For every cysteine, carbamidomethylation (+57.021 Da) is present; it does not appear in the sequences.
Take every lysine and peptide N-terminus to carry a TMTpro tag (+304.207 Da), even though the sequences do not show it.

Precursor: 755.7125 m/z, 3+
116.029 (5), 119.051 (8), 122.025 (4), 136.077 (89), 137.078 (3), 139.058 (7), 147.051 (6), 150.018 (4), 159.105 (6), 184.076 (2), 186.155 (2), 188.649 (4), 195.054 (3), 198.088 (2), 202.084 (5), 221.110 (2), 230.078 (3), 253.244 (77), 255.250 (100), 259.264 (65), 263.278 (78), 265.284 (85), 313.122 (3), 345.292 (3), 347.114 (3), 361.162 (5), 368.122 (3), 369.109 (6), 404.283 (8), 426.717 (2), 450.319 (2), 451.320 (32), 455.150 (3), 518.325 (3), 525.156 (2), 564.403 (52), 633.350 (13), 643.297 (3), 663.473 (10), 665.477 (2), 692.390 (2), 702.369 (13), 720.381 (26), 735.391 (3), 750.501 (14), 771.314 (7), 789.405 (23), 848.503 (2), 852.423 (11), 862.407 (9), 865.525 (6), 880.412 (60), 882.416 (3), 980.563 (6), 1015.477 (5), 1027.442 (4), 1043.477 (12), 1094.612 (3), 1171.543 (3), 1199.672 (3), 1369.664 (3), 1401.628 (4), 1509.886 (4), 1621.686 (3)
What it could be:
1) VNDSCYQNDDSVLK (secure, 99%)
Modifications: only the fixed ones
Share of listed intensity explained: 40%
Cleavages seen: 13 of 13
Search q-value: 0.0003
Neutral mass: 2264.116 Da
Termini: one end was not made by the enzyme
Peak identities: imm(Y) at 136.077, b1 at 404.283, y1 at 451.320, b2 at 518.325, y2 at 564.403, b3 at 633.350, y3 at 663.473, a4 at 692.390, b4-H2O at 702.369, b4 at 720.381, y4 at 750.501, y5-NH3 at 848.503, a5 at 852.423, b5-H2O at 862.407, y5 at 865.525, b5 at 880.412, y6 at 980.563, a6 at 1015.477, b6 at 1043.477, y7 at 1094.612, b7 at 1171.543

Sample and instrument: In terms of species, the sample is from Cricetulus griseus. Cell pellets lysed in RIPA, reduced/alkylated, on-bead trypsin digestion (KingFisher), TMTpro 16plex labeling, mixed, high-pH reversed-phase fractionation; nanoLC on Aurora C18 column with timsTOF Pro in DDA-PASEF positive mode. Recorded for this sample: run type: fraction series; strain: CHO-K1 GS; material: cells; extract: tryptic peptides, high pH reversed-phase fraction; fraction: fraction 2. Digestion was done with trypsin. Acquisition instrument: timsTOF Pro.